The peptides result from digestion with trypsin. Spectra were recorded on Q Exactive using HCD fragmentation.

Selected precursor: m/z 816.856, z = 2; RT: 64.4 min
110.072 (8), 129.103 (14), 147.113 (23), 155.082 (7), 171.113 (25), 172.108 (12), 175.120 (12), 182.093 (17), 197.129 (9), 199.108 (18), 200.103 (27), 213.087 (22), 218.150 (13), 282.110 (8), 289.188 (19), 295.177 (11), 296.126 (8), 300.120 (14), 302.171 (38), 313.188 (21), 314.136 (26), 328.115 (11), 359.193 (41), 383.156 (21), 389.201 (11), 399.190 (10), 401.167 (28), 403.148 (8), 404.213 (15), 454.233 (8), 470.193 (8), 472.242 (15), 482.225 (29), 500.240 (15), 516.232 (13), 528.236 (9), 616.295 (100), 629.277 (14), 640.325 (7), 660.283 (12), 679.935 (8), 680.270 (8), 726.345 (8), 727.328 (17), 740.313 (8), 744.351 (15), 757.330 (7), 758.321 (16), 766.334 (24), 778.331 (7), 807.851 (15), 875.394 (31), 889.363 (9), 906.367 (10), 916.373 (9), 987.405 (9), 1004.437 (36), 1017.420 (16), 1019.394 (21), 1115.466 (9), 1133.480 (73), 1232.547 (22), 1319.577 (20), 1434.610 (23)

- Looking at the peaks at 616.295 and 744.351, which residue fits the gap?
  Gap of 128.056 observed, consistent with residue mass 128.059 for glutamine (Q).

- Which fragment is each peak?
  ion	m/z
y1 +K	147.113
y2 +A	218.150
y3 +A	289.188
y4 +D	404.213
y6 +PD	616.295
y7 +Q	744.351
y8 +M	875.394
y9 +E	1004.437
y10 +E	1133.480
y11 +V	1232.547
y12 +S	1319.577
y13 +D	1434.610
y14++ +P	766.334
b2 +TP	199.108
b3 +D	314.136
b4 +S	401.167
b5 +V	500.240
b6 +E	629.277
b7 +E	758.321
b8 +M	889.363
b9 +Q	1017.420
y1-H2O	129.103
y7-H2O	726.345
y7-NH3	727.328
y9-NH3	987.405
y10-H2O	1115.466
y14-H2O++	757.330
b3-H2O	296.126
b4-H2O	383.156
b5-H2O	482.225
b7-H2O	740.313
a2	171.113
a5	472.242
precursor-H2O++	807.851
internal-PD	213.087
internal-PDS-H2O	282.110
internal-PDS	300.120
internal-PDD	328.115
internal-PDSV	399.190

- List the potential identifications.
  TPDSVEEMQPDDAAK [99%]

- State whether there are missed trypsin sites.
  No missed cleavages.

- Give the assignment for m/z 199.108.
  m/z 199.108 corresponds to b2, i.e. the first 2 residues (TP), charge 1+.